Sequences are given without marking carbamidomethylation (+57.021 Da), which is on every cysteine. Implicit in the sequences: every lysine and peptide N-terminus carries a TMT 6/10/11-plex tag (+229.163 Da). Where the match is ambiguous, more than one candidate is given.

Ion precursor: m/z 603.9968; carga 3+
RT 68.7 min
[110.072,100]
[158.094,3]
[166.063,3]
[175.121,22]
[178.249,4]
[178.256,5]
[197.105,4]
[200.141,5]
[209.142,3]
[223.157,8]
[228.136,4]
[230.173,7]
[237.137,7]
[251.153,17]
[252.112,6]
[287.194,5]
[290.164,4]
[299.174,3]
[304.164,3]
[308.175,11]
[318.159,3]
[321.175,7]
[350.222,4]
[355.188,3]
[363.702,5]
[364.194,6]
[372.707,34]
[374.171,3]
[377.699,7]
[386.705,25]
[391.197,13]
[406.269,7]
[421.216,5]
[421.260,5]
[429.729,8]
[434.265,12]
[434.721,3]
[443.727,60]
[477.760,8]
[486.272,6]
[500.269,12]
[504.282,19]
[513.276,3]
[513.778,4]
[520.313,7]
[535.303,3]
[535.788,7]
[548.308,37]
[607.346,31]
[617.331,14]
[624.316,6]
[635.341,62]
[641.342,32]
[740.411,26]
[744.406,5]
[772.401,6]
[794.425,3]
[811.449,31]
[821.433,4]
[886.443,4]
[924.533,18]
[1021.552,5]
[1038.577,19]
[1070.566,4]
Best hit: GFNSHNLAVHLSER
Match confidence: 99%
Close rivals: none in contention
Modifications: only the fixed ones; Theoretical neutral mass: 1808.9485 Da; Share of listed intensity explained: 87%; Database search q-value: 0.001; Taxon: Desulfitobacterium hafniense; Neutral mass: 1808.969 Da
Fragment ions: immonium H = 110.072, y(1)-NH3 = 158.094, y(1) = 175.121, internal NL-CO = 200.141, internal VH-CO = 209.142, internal HL-CO = 223.157, internal NL = 228.136, tag ion = 230.173, internal VH = 237.137, internal HL = 251.153, internal HN = 252.112, b(1) = 287.194, internal NLA = 299.174, y(2) = 304.164, internal AVH = 308.175, y(5)(2+) = 321.175, internal VHL = 350.222, y(3)-NH3 = 374.171, b(5)-H2O(2+) = 377.699, b(5)(2+) = 386.705, y(3) = 391.197, a(2) = 406.269, internal LAVH = 421.260, b(2) = 434.265, b(6)-H2O(2+) = 434.721, b(6)(2+) = 443.727, y(4)-H2O = 486.272, b(7)(2+) = 500.269, y(4) = 504.282, a(3) = 520.313, b(8)(2+) = 535.788, b(3) = 548.308, a(4) = 607.346, b(4)-H2O = 617.331, y(5)-NH3 = 624.316, b(4) = 635.341, y(5) = 641.342, y(6) = 740.411, a(5) = 744.406, b(5) = 772.401, y(7)-NH3 = 794.425, y(7) = 811.449, b(6) = 886.443, y(8) = 924.533, y(9)-NH3 = 1021.552, y(9) = 1038.577, b(8) = 1070.566

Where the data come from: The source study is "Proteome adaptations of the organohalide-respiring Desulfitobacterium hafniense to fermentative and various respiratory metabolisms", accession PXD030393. The sample originates from Desulfitobacterium hafniense DCB-2. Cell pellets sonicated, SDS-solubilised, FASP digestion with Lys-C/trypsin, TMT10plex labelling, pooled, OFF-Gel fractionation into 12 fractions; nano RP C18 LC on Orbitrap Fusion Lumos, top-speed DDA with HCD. Conditions of this sample: strain: DCB-2; material: cells; extract: OFF-Gel peptide fraction; fraction: 10. Digested with trypsin. Data were collected with HCD fragmentation on Orbitrap Fusion Lumos.